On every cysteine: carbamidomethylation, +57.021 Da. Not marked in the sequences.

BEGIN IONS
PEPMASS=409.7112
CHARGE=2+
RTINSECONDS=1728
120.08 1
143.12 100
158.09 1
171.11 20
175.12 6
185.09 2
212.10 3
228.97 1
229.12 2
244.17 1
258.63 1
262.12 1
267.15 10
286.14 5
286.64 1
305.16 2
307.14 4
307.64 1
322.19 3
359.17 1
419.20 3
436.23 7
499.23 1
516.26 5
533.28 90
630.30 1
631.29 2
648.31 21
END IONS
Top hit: GIDPNFR, 0.99
Modifications: none
Elemental formula: C36H55N11O11
Error: -0.5 ppm
Backbone bonds with an ion: 5 of 6
Matched peaks: 175.12 y1; 322.19 y2; 436.23 y3; 533.28 y4; 267.15 y4++; 648.31 y5; 171.11 b2; 286.14 b3; 158.09 y1-NH3; 305.16 y2-NH3; 419.20 y3-NH3; 516.26 y4-NH3; 258.63 y4-NH3++; 630.30 y5-H2O; 631.29 y5-NH3; 143.12 a2; 212.10 internal PN; 229.12 internal ID; 262.12 internal NF; 359.17 internal PNF; 120.08 imm. F

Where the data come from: Recorded for this sample: organism: Metallosphaera javensis; material: whole cells; treatment: none (host monoculture). The peptides come from proteins digested with trypsin. How were the spectra acquired? On Orbitrap Exploris 480, using HCD.